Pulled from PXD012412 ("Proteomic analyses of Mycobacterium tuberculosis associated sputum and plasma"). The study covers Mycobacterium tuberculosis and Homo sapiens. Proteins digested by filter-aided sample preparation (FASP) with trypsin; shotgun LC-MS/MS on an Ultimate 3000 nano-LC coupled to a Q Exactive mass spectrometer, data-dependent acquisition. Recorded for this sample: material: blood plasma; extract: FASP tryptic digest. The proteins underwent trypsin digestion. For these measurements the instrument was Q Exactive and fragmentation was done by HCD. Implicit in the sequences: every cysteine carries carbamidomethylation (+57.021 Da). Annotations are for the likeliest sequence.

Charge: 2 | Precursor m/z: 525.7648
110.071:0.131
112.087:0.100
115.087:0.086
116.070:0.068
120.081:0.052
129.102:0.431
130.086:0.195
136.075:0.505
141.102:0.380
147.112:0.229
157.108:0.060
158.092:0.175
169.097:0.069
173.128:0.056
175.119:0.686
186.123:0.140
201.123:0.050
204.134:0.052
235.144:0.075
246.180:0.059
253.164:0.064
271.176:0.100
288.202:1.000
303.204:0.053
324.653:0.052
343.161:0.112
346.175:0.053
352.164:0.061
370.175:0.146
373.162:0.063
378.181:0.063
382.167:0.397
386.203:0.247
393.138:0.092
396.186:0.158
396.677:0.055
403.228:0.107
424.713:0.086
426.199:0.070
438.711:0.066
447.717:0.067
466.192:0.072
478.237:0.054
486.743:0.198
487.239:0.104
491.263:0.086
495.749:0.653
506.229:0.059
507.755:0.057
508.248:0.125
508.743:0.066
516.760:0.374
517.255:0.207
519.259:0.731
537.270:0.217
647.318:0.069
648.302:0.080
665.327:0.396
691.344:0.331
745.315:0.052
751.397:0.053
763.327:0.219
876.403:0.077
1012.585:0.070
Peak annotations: 175.12 is y1 +R, 665.33 is y5, 426.20 is y7++ +AD, 271.18 is b3 +KAA, 386.20 is b4 +D, 876.40 is b8, 438.71 is b8++, 157.11 is y1-H2O, 158.09 is y1-NH3, 519.26 is y4-NH3, 647.32 is y5-H2O, 648.30 is y5-NH3, 324.65 is y5-NH3++, 763.33 is y6-NH3, 382.17 is y6-NH3++, 253.16 is b3-H2O, 516.76 is precursor-H2O++, 517.26 is precursor-NH3++, 112.09 is immonium R-NH3, 120.08 is immonium F
Sequence: KAADEDVFR, low